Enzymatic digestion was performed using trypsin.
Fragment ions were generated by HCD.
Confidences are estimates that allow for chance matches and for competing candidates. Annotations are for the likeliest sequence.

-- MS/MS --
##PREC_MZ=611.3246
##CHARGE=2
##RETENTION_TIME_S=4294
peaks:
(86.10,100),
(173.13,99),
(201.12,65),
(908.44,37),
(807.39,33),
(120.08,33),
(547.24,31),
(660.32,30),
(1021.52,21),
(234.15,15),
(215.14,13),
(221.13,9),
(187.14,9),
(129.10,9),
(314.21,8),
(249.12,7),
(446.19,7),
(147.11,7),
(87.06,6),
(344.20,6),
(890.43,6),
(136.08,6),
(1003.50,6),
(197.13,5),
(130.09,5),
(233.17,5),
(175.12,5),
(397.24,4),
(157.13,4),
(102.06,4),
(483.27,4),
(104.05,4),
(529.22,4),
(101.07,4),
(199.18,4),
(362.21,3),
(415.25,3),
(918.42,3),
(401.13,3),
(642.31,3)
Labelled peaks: {"y1+ +K": 147.11, "y2+ +S": 234.15, "y4+ +N(-nh3)D": 446.19, "y5+ +T": 547.24, "y6+ +L": 660.32, "y7+ +F": 807.39, "y8+ +T": 908.44, "y9+ +L": 1021.52, "b2+ +SL": 201.12, "b3+ +L": 314.21, "b4+ +T": 415.25, "y1-H2O+": 129.10, "y1-NH3+": 130.09, "y5-H2O+": 529.22, "y6-H2O+": 642.31, "y8-H2O+": 890.43, "y9-H2O+": 1003.50, "b4-H2O+": 397.24, "a2+": 173.13, "LT-CO internal": 187.14, "LT-H2O internal": 197.13, "LT internal": 215.14, "TF-CO internal": 221.13, "TF internal": 249.12, "LTF-H2O internal": 344.20, "LTF internal": 362.21, "TN(-nh3)DS internal": 401.13, "imm. L/I": 86.10, "imm. F": 120.08}
Possible peptides:
1) SLLTFLTN(-nh3)DSK - 75%
2) something unlisted - 25%
Neutral mass: 1220.635 Da